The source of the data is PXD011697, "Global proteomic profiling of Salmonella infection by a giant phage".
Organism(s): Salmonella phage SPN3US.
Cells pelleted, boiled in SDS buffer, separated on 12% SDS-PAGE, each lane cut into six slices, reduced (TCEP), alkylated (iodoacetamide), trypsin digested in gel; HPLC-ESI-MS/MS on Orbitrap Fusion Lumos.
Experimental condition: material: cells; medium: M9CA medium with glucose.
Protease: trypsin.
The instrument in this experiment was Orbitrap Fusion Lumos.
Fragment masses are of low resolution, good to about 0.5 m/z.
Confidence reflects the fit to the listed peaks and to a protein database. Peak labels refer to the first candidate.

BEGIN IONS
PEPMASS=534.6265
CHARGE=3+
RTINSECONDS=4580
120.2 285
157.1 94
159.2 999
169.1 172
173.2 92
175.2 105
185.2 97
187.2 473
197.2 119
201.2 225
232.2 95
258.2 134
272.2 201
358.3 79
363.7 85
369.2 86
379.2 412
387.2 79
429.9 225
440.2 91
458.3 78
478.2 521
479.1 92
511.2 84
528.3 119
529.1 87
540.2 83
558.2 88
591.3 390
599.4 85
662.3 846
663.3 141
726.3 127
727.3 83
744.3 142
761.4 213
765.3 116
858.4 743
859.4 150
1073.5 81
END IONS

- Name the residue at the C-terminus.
  Arginine [R].

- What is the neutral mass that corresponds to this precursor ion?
  1600.858 Da, from (m/z − 1.00728) × 3.

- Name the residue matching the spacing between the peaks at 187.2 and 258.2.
  The difference is 71.0, which corresponds to alanine (A), residue mass 71.0.

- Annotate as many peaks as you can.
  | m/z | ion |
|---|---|
| 175.2 | y1 |
| 232.2 | y2 |
| 379.2 | y3 |
| 478.2 | y4 |
| 591.3 | y5 |
| 662.3 | y6 |
| 761.4 | y7 |
| 858.4 | y8 |
| 429.9 | y8++ |
| 1073.5 | y10 |
| 187.2 | b2 |
| 258.2 | b3 |
| 387.2 | b4 |
| 458.3 | b5 |
| 744.3 | b8 |
| 157.1 | y1-H2O |
| 599.4 | y12-H2O++ |
| 169.1 | b2-H2O |
| 369.2 | b4-H2O |
| 440.2 | b5-H2O |
| 511.2 | b6-H2O |
| 363.7 | b8-H2O++ |
| 159.2 | a2 |
| 120.2 | imm(F) |
| 479.1 | y4 iso1 |
| 663.3 | y6 iso1 |
| 859.4 | y8 iso1 |

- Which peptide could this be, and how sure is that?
    SVAEAANTPVALVFGR - almost certain

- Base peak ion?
  The signal at m/z 159.2 corresponds to a2, namely the first 2 residues (SV), charge 1+, minus CO.

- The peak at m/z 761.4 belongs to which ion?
  Ion y7 is the peak at m/z 761.4: the last 7 residues (VALVFGR), charge 1+.

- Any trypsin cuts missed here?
  No missed sites.